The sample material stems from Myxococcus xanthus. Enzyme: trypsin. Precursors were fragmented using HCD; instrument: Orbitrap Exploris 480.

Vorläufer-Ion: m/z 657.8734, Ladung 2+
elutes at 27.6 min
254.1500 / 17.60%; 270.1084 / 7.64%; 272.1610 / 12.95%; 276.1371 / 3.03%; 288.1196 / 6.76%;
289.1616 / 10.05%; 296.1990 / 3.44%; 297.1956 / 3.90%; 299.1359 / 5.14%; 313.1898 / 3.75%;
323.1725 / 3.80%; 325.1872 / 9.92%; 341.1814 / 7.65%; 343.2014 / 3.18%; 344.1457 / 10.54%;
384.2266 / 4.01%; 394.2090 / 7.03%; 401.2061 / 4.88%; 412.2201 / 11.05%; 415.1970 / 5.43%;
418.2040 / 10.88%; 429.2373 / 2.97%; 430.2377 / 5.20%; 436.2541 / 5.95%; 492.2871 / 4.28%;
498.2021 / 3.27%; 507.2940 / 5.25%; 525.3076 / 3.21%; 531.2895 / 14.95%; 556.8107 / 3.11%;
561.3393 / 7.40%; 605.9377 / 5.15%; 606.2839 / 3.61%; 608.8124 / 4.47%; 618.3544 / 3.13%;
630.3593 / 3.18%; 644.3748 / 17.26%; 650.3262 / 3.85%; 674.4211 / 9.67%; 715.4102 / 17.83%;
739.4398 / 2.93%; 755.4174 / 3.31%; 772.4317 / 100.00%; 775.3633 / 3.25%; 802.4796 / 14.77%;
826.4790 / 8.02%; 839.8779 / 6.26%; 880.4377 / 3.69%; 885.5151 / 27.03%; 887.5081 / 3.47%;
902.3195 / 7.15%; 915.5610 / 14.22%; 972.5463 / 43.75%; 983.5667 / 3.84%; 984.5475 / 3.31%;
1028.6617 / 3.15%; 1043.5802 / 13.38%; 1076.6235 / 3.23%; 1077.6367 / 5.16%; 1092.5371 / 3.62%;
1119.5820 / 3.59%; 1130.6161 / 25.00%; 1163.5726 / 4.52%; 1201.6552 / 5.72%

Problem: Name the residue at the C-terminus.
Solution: Arginine, i.e. R.

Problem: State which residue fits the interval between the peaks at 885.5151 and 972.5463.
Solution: The spacing comes out at 87.0312. That corresponds to serine (S), residue mass 87.0320.

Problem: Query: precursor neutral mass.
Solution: The neutral mass is 1313.732 Da, from (m/z − 1.00728) × 2.

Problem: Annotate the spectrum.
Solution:
- b3-H2O, 254.1500
- b3, 272.1610
- y2, 289.1616
- b4-H2O, 325.1872
- b4, 343.2014
- b5-H2O, 412.2201
- y3, 418.2040
- b6-H2O, 525.3076
- y4, 531.2895
- y11-H2O(2+), 556.8107
- y5, 644.3748
- y6, 715.4102
- y7, 772.4317
- y8, 885.5151
- y9, 972.5463
- y10, 1043.5802
- y11, 1130.6161
- y12, 1201.6552

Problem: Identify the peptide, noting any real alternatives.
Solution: LASASIGALLENR - very high

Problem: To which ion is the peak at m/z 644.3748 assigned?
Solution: m/z 644.3748 corresponds to y5, i.e. the last 5 residues (LLENR), charge 1+.